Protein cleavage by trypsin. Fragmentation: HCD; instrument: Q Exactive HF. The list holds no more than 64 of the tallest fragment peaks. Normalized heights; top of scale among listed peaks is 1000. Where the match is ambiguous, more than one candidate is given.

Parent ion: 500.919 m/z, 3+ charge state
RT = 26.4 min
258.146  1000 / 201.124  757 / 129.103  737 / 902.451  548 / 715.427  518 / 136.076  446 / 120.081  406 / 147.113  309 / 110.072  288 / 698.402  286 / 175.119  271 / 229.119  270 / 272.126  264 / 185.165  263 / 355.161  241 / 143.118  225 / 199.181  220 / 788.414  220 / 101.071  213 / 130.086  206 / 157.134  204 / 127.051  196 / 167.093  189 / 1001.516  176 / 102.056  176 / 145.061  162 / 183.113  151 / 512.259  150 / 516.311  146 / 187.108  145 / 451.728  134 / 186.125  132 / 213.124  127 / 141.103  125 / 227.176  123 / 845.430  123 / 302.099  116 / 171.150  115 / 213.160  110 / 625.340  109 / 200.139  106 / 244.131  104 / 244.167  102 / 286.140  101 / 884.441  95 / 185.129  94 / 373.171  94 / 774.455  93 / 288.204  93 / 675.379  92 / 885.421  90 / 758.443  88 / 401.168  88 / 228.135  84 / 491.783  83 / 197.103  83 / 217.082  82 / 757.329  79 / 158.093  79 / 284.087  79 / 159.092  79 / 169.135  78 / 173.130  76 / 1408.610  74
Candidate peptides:
1. VEGDVVGGYLH[+57.0215]GNK (confidence 75%)
Fragment matches: 147.11 -> y1; 512.26 -> y4; 625.34 -> y5; 788.41 -> y6; 845.43 -> y7; 902.45 -> y8; 451.73 -> y8^2+; 1001.52 -> y9; 229.12 -> b2; 286.14 -> b3; 401.17 -> b4; 129.10 -> y1-18; 130.09 -> y1-17; 244.13 -> y2-17; 885.42 -> y8-17; 201.12 -> a2; 258.15 -> a3; 373.17 -> a4; 272.13 -> int. GDV; 284.09 -> int. EGD-18; 302.10 -> int. EGD; 102.06 -> imm. E; 110.07 -> imm. H; 136.08 -> imm. Y